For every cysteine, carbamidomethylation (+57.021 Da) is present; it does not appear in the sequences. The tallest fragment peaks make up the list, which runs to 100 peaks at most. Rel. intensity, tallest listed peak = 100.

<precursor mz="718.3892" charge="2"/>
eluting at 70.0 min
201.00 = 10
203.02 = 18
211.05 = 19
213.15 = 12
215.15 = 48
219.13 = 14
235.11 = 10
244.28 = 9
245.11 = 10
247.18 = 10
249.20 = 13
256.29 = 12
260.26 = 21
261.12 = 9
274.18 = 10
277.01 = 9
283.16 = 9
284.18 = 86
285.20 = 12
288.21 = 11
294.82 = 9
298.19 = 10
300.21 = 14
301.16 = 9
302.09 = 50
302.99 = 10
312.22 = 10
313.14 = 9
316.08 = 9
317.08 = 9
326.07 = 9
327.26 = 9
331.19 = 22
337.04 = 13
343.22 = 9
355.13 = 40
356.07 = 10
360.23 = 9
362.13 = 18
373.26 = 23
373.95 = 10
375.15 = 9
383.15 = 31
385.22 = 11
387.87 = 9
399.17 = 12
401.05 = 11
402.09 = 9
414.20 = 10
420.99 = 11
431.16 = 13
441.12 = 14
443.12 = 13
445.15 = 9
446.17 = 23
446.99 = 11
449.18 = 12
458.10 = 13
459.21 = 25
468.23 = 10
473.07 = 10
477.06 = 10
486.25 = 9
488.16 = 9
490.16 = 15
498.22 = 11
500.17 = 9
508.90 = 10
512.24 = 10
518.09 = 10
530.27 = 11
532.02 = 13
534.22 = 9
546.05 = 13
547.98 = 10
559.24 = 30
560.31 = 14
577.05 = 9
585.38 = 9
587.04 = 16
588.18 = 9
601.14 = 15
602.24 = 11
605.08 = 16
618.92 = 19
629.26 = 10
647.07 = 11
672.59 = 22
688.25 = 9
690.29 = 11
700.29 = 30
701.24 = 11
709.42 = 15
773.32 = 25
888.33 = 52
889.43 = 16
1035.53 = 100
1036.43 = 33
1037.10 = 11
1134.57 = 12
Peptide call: VDSVFDTILDALK (high)
Modifications: none; Chemical formula: C65H106N14O22; Calculated monoisotopic mass: 1434.7606 Da; Backbone bonds with an ion: 9 of 12; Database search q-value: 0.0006; Protein's organism: Bacillus subtilis
Labelled peaks: b2 at 215.15, y2 at 260.26, a3 at 274.18, b3-H2O at 284.18, b3 at 302.09, y3 at 331.19, a4 at 373.26, b4-H2O at 383.15, b4 at 401.05, y4 at 446.17, b5-H2O at 530.27, y5 at 559.24, y5 M+1 at 560.31, precursor-H2O^2 at 709.42, y7 at 773.32, y8 at 888.33, y8 M+1 at 889.43, y9 at 1035.53, y9 M+1 at 1036.43, y10 at 1134.57

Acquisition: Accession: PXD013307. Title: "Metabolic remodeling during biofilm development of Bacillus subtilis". This one is from Bacillus subtilis subsp. subtilis NCIB 3610 = ATCC 6051 = DSM 10. Recorded for this sample: strain: NCIB 3610; material: pellicle biofilm cells; time: 28 h. Proteins were proteolysed with trypsin. Fragmentation | HCD. The fragment scans are low resolution (about ±0.5 m/z).